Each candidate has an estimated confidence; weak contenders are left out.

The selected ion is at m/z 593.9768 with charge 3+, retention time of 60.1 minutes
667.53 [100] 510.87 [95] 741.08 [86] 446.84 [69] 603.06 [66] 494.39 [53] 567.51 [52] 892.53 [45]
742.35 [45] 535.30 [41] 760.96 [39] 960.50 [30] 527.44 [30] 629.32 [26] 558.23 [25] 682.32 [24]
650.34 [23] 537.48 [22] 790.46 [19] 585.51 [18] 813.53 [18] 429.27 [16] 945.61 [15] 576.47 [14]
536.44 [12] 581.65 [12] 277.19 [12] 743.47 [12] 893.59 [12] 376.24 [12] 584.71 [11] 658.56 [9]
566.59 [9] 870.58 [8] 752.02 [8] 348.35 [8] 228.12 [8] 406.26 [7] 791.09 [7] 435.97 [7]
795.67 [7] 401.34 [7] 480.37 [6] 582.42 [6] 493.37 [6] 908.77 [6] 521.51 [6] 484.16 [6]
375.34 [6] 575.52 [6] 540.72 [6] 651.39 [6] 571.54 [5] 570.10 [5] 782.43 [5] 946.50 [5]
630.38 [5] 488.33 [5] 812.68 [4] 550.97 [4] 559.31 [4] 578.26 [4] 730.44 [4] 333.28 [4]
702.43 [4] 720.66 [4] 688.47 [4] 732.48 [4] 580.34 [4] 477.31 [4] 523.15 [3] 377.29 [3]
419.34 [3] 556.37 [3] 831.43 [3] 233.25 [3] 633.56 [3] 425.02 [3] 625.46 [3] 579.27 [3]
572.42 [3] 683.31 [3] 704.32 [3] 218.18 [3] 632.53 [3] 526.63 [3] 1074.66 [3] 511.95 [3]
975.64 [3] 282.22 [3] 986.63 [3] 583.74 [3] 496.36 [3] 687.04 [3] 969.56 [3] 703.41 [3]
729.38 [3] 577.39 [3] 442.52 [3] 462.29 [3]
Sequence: EAVFEAIKPLGEDYAK, probability 0.99
Modifications: none; Molecular formula: C82H126N18O26; Share of listed intensity explained: 60%; Bonds covered: 11 of 15; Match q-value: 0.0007; From protein: Oligopeptidase F (SAMN02745229_00304, A0A1M5QH76); Location: 325-340; Observed mass: 1778.909 Da
Annotation:
  218.18 y2
  429.27 b4-H2O
  446.84 y8++
  494.39 y13+++
  496.36 y4
  510.87 y9++
  527.44 y14+++
  558.23 b5-H2O or y10-H2O++
  567.51 y10++
  576.47 b5
  577.39 b5 M+1
  603.06 y11++
  625.46 y5
  629.32 b6-H2O
  630.38 b6-H2O M+1
  658.56 y12-H2O++
  667.53 y12++
  682.32 y6
  683.31 y6 M+1
  741.08 y13++
  742.35 b7-H2O
  743.47 b7-H2O M+1
  790.46 y14++
  870.58 b8-H2O
  892.53 y8
  893.59 y8 M+1

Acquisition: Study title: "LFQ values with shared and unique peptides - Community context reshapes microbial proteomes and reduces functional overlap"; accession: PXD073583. Synthetic consortia of gut-derived bacteria were grown as single cultures, pairwise cultures and four-member communities in YCFA medium with wheat straw fiber or fructose as the carbon source. Proteomes of cell pellets and supernatants were profiled to test how community partners, versus carbon source, shape each species' protein abundance and functional overlap. Experimental condition: medium: YCFA medium. Proteins were proteolysed with trypsin. Fragmentation by CID. Expect fragment mass errors of up to 0.5 m/z.